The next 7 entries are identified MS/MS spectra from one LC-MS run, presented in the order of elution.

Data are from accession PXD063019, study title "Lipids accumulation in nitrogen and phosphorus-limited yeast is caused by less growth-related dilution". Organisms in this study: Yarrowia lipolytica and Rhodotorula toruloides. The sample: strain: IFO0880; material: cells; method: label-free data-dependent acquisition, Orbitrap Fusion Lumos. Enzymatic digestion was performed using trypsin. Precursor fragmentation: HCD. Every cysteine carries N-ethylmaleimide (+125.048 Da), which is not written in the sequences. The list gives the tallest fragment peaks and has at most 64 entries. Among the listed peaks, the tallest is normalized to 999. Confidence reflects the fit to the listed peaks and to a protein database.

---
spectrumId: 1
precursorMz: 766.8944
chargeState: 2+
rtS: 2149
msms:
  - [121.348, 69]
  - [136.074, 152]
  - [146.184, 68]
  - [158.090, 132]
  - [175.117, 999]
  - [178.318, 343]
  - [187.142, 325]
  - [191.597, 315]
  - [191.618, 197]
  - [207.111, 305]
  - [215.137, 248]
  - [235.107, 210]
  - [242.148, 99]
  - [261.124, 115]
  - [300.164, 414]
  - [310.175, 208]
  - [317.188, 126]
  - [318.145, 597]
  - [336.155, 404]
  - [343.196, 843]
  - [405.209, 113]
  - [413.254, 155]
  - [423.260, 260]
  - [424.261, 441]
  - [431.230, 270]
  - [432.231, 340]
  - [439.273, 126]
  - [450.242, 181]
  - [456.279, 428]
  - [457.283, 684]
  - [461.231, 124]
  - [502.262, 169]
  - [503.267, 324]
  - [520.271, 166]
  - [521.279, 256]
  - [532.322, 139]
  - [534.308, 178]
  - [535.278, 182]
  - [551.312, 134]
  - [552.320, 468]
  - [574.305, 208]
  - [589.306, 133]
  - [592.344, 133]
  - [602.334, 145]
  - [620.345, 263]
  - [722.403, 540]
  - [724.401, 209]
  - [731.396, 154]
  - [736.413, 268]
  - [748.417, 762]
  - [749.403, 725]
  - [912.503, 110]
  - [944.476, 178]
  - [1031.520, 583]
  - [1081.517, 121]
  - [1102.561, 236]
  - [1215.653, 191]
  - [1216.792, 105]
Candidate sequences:
- AVM(ox)LASQNIQTGQR (confidence 0.90)
Formula: C62H109N21O22S
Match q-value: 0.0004
Matched peaks: 175.117: y1; 1031.520: y9; 1102.561: y10; 1215.653: y11; 318.145: b3; 431.230: b4; 502.262: b5; 589.306: b6; 944.476: b9; 158.090: y1-NH3; 343.196: int IQT

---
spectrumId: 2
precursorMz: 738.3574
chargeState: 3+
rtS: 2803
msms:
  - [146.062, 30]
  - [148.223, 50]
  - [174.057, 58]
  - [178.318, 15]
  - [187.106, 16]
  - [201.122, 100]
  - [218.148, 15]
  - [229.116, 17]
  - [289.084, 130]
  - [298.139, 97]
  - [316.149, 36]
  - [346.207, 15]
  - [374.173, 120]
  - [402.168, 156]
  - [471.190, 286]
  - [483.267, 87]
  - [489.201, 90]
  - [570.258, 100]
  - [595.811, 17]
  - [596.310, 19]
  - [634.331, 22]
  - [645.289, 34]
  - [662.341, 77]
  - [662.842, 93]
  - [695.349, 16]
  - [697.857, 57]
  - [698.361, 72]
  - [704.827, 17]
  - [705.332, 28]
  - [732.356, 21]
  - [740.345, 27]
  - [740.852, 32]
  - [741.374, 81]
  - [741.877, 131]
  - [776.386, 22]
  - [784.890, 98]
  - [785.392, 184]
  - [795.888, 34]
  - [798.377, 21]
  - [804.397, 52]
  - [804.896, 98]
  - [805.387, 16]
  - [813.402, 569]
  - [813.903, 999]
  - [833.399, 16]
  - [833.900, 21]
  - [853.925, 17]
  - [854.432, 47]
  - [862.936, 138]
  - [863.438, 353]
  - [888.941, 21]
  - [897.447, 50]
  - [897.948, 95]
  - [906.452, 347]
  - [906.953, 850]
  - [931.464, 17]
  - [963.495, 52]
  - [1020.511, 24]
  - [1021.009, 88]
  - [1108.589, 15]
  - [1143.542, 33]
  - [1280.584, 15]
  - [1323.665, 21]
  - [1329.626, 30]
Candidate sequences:
- (ac)-MDISVGSSAGGTSVARPDHQAK (confidence 0.99)
Formula: C90H149N29O34S
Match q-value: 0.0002
Protein match: Zn(2)-C6 fungal-type domain-containing protein (AAT19DRAFT_11371, A0A2S9ZWK5)
Matched peaks: 218.148: y2; 346.207: y3; 483.267: y4; 695.349: y6; 1108.589: y10; 1323.665: y13; 662.341: y13²⁺; 697.857: y14²⁺; 741.374: y15²⁺; 784.890: y16²⁺; 813.402: y17²⁺; 862.936: y18²⁺; 906.452: y19²⁺; 1020.511: y21²⁺; 174.057: b1; 289.084: b2; 402.168: b3; 489.201: b4; 645.289: b6; 201.122: y2-NH3; 596.310: y11-H2O²⁺; 804.397: y17-H2O²⁺; 853.925: y18-H2O²⁺; 897.447: y19-H2O²⁺; 471.190: b4-H2O; 570.258: b5-H2O; 146.062: a1; 374.173: a3; 732.356: p-H2O³⁺; 187.106: int SV; 229.116: int DI; 298.139: int DIS-H2O; 316.149: int DIS; 662.842: y13²⁺+i; 698.361: y14²⁺+i; 741.877: y15²⁺+i; 785.392: y16²⁺+i; 804.896: y17-H2O²⁺+i; 813.903: y17²⁺+i; 897.948: y19-H2O²⁺+i

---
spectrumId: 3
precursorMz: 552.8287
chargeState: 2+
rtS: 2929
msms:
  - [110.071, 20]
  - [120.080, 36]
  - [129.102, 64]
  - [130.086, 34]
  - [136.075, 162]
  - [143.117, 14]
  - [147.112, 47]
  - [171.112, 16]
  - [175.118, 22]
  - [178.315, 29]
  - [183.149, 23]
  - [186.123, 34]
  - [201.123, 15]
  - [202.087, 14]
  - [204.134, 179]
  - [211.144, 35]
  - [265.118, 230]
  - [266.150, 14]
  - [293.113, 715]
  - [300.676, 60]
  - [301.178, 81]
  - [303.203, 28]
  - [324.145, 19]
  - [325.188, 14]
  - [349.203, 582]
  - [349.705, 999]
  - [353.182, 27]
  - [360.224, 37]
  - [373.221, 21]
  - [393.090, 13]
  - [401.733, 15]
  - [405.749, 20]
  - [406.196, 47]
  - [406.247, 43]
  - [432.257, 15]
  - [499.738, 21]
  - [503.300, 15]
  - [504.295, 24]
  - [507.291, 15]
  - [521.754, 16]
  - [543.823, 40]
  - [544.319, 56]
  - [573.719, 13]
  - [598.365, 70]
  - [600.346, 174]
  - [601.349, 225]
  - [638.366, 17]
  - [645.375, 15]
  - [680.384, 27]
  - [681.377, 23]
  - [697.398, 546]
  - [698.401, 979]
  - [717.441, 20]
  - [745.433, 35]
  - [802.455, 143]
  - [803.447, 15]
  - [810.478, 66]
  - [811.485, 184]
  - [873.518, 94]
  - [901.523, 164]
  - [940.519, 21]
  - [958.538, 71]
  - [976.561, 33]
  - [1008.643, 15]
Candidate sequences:
- RLAASVFGVGK (confidence 0.90)
Formula: C50H85N15O13
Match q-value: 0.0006
Matched peaks: 147.112: y1; 204.134: y2; 303.203: y3; 360.224: y4; 507.291: y5; 598.365: b6; 745.433: b7; 373.221: b7²⁺; 802.455: b8; 401.733: b8²⁺; 901.523: b9; 958.538: b10; 129.102: y1-H2O; 130.086: y1-NH3; 186.123: y2-H2O; 717.441: a7; 543.823: p-H2O²⁺; 544.319: p-NH3²⁺; 120.080: immonium F
Further peaks fit a co-eluting peptide: YEIPPASIGR (2+, m/z 551.80): 175.118: y1; 293.113: b2; 406.196: b3; 432.257: y4; 600.346: y6; 697.398: y7; 810.478: y8

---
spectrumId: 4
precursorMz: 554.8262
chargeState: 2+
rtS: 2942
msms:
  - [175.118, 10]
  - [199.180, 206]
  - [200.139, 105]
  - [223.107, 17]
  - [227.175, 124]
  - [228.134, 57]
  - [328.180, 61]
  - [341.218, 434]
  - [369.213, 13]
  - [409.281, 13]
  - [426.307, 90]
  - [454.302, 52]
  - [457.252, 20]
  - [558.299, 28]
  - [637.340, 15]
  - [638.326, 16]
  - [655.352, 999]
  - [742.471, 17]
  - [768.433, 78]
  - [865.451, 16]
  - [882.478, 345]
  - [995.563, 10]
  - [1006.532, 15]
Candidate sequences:
- LINIPTGPQR (confidence 0.99)
Formula: C49H85N15O14
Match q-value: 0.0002
Matched peaks: 175.118: y1; 457.252: y4; 558.299: y5; 655.352: y6; 328.180: y6²⁺; 768.433: y7; 882.478: y8; 995.563: y9; 227.175: b2; 341.218: b3; 454.302: b4; 637.340: y6-H2O; 638.326: y6-NH3; 865.451: y8-NH3; 199.180: a2; 426.307: a4; 200.139: int IN-CO; 228.134: int IN; 369.213: int IPTG

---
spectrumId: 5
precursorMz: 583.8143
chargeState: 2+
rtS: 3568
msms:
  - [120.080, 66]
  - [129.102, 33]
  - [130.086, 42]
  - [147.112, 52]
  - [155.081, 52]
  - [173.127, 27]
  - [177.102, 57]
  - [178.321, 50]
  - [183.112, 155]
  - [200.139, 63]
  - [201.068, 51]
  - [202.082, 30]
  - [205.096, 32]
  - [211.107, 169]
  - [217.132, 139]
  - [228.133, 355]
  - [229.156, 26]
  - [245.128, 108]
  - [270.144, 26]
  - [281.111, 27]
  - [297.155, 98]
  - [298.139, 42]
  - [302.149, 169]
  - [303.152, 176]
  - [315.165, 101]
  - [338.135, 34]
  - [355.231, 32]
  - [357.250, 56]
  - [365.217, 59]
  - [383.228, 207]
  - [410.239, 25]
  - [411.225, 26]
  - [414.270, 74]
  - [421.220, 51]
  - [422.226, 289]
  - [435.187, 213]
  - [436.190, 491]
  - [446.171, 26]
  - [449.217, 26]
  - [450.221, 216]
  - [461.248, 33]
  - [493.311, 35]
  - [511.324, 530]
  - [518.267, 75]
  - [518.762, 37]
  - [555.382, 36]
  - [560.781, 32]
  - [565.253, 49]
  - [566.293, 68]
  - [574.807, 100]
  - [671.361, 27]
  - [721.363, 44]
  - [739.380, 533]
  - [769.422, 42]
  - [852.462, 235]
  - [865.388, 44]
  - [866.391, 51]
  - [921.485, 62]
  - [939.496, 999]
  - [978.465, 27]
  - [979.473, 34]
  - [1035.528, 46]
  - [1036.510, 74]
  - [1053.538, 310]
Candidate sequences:
- LNSLCPGPLK (confidence 0.99)
Formula: C52H87N13O15S
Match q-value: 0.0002
Matched peaks: 147.112: y1; 357.250: y3; 414.270: y4; 511.324: y5; 739.380: y6; 852.462: y7; 939.496: y8; 1053.538: y9; 228.133: b2; 315.165: b3; 129.102: y1-H2O; 130.086: y1-NH3; 921.485: y8-H2O; 461.248: y8-H2O²⁺; 1035.528: y9-H2O; 1036.510: y9-NH3; 518.267: y9-H2O²⁺; 518.762: y9-NH3²⁺; 211.107: b2-NH3; 297.155: b3-H2O; 298.139: b3-NH3; 410.239: b4-H2O; 411.225: b4-NH3; 200.139: a2; 574.807: p-H2O²⁺; 155.081: int PG; 202.082: int NS; 365.217: int PGPL

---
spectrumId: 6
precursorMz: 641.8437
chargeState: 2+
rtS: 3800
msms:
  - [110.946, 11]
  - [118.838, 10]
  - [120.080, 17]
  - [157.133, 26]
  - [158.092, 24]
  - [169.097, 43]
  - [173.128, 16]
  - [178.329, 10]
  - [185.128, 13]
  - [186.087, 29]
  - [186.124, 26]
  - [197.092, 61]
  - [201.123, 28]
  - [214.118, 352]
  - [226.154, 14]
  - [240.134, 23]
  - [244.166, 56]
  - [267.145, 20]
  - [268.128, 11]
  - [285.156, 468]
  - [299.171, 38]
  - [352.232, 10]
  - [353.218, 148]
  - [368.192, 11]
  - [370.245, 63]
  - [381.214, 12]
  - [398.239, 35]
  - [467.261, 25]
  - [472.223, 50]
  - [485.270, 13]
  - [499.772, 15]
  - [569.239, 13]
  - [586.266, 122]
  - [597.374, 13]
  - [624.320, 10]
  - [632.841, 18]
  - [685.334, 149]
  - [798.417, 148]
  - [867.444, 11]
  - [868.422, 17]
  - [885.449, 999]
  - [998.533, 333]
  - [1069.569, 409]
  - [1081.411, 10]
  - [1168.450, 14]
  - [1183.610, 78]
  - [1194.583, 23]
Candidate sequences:
- VNAISLVNCPK (confidence 0.99)
Formula: C56H95N15O17S
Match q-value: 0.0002
Matched peaks: 244.166: y2; 472.223: y3; 586.266: y4; 685.334: y5; 798.417: y6; 885.449: y7; 998.533: y8; 499.772: y8²⁺; 1069.569: y9; 1183.610: y10; 214.118: b2; 285.156: b3; 398.239: b4; 485.270: b5; 226.154: y2-H2O; 569.239: y4-NH3; 867.444: y7-H2O; 868.422: y7-NH3; 197.092: b2-NH3; 267.145: b3-H2O; 268.128: b3-NH3; 381.214: b4-NH3; 467.261: b5-H2O; 186.124: a2; 370.245: a4; 632.841: p-H2O²⁺; 157.133: int AI-CO; 158.092: int NA-CO; 173.128: int IS-CO; 185.128: int AI; 186.087: int NA; 201.123: int IS; 299.171: int NAI

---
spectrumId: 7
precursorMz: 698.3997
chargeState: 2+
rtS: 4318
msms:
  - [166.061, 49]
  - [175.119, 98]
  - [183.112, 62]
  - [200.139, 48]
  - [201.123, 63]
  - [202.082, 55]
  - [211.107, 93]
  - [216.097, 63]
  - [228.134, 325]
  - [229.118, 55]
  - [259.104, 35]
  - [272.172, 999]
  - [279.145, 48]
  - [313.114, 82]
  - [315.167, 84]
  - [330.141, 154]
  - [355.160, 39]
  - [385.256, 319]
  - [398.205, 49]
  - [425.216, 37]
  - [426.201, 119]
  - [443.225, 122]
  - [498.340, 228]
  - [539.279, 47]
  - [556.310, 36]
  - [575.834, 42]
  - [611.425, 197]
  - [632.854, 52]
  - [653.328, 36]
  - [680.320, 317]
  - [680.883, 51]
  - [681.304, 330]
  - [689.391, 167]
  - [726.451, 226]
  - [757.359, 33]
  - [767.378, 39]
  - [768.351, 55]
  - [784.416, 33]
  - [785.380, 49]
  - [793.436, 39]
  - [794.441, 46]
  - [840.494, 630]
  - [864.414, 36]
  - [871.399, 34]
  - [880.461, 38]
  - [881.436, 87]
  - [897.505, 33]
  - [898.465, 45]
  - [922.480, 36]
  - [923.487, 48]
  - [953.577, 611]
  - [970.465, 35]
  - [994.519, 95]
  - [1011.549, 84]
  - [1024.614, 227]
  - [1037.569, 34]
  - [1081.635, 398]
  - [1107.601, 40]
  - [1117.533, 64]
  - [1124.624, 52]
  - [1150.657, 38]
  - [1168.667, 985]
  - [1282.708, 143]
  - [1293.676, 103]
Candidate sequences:
- INSGALNDILIPR (confidence 0.99)
Formula: C61H106N18O19
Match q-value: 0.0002
Matched peaks: 175.119: y1; 272.172: y2; 385.256: y3; 498.340: y4; 611.425: y5; 726.451: y6; 840.494: y7; 953.577: y8; 1024.614: y9; 1081.635: y10; 1168.667: y11; 1282.708: y12; 228.134: b2; 315.167: b3; 443.225: b5; 556.310: b6; 785.380: b8; 898.465: b9; 1011.549: b10; 1124.624: b11; 1150.657: y11-H2O; 575.834: y11-H2O²⁺; 632.854: y12-H2O²⁺; 211.107: b2-NH3; 355.160: b4-NH3; 425.216: b5-H2O; 426.201: b5-NH3; 539.279: b6-NH3; 653.328: b7-NH3; 768.351: b8-NH3; 881.436: b9-NH3; 994.519: b10-NH3; 1107.601: b11-NH3; 200.139: a2; 689.391: p-H2O²⁺; 201.123: int DI-CO; 202.082: int NS; 216.097: int SGA; 229.118: int DI; 259.104: int NSG; 330.141: int NSGA